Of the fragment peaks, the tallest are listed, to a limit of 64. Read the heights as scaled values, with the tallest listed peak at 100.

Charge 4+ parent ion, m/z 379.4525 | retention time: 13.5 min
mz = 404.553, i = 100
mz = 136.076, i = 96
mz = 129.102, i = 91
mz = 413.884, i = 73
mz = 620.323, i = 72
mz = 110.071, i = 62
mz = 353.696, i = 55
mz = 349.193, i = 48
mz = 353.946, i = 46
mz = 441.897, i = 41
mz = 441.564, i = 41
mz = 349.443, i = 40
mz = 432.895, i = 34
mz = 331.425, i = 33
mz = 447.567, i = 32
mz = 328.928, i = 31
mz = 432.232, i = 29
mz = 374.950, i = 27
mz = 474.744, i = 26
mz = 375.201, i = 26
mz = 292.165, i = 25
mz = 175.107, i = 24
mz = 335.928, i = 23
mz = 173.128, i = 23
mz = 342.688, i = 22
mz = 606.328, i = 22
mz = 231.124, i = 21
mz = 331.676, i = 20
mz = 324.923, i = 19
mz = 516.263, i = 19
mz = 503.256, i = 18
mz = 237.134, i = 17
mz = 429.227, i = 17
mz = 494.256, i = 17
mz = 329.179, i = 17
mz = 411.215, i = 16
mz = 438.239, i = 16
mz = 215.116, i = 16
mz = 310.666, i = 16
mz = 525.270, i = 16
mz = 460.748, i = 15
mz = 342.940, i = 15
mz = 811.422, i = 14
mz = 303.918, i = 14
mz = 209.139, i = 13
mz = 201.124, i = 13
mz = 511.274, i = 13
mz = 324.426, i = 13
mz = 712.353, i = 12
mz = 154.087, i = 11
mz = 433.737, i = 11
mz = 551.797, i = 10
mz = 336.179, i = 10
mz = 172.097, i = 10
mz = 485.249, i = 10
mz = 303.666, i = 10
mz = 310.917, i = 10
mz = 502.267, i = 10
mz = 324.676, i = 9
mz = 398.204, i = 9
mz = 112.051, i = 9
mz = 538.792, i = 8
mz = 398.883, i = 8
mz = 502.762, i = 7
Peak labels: 136.076 is immonium Y, 413.884 is b10+++, 620.323 is b10++, 110.071 is immonium H, 447.567 is b11+++, 374.950 is p-H2O++++, 375.201 is p-H2O++++ isotope, 292.165 is b2, 175.107 is y2, 429.227 is b3, 494.256 is y9++, 411.215 is b3-H2O, 215.116 is b3++, 811.422 is y7-H2O, 551.797 is b9++, 485.249 is y9-H2O++
Call: YKHVASPRYHTVG (0.99)
Elemental formula: C69H103N21O18
Calculated monoisotopic mass: 1513.7790 Da
Mass error: +1.3 ppm
Bonds covered: 6 of 12
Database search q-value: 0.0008
Source protein: Neuropeptide W (NPW, Q8N729)
Protein's organism: Homo sapiens

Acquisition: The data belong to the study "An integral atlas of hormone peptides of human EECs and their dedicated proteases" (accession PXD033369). The biological source of the sample is Homo sapiens. Recorded for this sample: genotype: CPE knockout. No protease was added before measurement. Tandem mass spectra were obtained on Orbitrap Exploris 480.